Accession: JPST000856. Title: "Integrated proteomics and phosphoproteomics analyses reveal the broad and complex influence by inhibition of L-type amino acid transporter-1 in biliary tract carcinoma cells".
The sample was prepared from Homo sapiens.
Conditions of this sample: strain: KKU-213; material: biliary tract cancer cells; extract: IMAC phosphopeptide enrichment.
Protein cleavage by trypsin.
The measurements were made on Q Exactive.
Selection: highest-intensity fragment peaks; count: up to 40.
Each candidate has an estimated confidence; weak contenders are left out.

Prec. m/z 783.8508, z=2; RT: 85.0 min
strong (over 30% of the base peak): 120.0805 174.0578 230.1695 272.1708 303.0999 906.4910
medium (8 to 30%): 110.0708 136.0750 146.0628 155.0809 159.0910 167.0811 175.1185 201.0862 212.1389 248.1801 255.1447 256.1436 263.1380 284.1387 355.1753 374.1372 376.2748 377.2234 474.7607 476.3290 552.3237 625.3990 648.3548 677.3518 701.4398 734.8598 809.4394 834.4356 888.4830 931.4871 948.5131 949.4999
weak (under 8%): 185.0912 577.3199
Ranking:
  (ac)-MEAFPWAPRS(ph)PR - firm
Modifications: acetylation on the N-terminus and phosphorylation on S10
Molecular formula: C68H100N19O20PS
Precursor error: +1.3 ppm
Matched intensity: 61%
Species: Homo sapiens
What each peak is: 120.0805 imm F; 146.0628 a1; 159.0910 imm W; 174.0578 b1; 175.1185 y1; 201.0862 internal EA; 255.1447 y2-NH3; 256.1436 internal PW-CO; 272.1708 y2; 284.1387 internal PW; 303.0999 b2; 355.1753 internal PWA; 374.1372 b3; 474.7607 y8-H3PO4++; 734.8598 parent-H3PO4++; 948.5131 y8-H3PO4